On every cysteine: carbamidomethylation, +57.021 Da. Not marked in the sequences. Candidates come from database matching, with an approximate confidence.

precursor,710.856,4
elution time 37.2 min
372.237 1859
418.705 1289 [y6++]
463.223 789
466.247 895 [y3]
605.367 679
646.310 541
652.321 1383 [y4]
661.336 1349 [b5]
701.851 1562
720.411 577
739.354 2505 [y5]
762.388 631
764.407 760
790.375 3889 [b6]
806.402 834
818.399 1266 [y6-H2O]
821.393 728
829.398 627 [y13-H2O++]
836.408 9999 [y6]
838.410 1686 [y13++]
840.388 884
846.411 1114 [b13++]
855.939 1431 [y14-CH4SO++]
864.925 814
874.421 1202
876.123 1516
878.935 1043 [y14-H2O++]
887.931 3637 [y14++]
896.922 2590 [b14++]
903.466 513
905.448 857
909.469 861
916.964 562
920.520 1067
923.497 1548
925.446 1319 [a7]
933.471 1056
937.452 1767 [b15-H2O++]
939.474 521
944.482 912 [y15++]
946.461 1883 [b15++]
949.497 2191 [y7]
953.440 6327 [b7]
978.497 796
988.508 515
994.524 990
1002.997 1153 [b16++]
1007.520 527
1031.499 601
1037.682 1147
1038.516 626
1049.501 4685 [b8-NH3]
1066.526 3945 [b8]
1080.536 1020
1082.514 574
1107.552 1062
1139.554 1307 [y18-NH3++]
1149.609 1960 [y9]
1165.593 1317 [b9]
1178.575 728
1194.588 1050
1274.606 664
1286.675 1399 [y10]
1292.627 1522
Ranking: {"IFREDEYLVNM(ox)QHTVIPSWYQR": "99%"}
Molecular formula: C129H190N34O37S; Calculated monoisotopic mass: 2839.3752 Da; Explained intensity: 67%; Bonds covered: 13 of 21; Order not shown by the fragments: I1-D5, N10-Q12, Y20-R22

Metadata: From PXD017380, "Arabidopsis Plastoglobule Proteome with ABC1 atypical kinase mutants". Organism(s): Arabidopsis thaliana. Conditions of this sample: strain: Col-0; time: 2.5 weeks growth; medium: soil, 16 hour photoperiod. For digestion, trypsin was used. Instrument = Q Exactive.